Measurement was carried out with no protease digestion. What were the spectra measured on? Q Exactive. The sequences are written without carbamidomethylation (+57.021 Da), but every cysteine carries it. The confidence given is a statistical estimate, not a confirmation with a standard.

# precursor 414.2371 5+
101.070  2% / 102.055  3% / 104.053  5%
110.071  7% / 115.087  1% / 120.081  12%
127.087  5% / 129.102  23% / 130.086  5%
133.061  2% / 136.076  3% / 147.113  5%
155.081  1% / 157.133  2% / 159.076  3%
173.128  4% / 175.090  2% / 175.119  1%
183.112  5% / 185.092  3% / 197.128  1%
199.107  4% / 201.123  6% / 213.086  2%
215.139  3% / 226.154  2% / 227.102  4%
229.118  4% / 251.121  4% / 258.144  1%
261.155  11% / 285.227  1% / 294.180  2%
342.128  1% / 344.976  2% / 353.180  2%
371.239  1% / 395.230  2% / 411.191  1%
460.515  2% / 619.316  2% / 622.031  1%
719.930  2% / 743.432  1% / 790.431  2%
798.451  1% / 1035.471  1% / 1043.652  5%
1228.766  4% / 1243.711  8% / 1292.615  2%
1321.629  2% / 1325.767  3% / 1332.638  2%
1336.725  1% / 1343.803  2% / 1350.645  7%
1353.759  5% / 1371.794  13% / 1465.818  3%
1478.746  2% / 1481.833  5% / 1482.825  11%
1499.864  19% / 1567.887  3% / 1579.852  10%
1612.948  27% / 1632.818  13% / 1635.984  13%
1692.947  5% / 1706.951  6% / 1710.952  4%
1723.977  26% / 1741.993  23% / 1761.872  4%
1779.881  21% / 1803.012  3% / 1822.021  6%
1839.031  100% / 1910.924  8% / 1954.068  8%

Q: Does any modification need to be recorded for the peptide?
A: No reportable modification.

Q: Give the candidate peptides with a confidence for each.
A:
  IDPEIQKIRTAEREQIK 99%

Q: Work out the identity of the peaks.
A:
101.070,immonium Q
102.055,immonium E
129.102,y1-H2O
130.086,y1-NH3
147.113,y1
185.092,int DP-CO
199.107,int PE-CO
201.123,a2
213.086,int DP
227.102,int PE
229.118,b2
342.128,int DPE
371.239,int IRT
1243.711,y10
1371.794,y11
1482.825,y12-NH3
1499.864,y12
1612.948,y13
1723.977,y14-H2O
1741.993,y14
1822.021,y15-NH3
1839.031,y15
1954.068,y16

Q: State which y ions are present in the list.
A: y1, y10, y11, y12, y13, y14, y15 and y16.

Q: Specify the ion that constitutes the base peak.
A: At m/z 1839.031: y15, corresponding to the last 15 residues (PEIQKIRTAEREQIK), charge 1+.

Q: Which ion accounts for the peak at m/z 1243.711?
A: The identity of the m/z 1243.711 peak is y10: the last 10 residues (IRTAEREQIK), charge 1+.

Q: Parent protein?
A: Keratin, type II cytoskeletal 4 (Krt4, P07744), residues 135 to 151.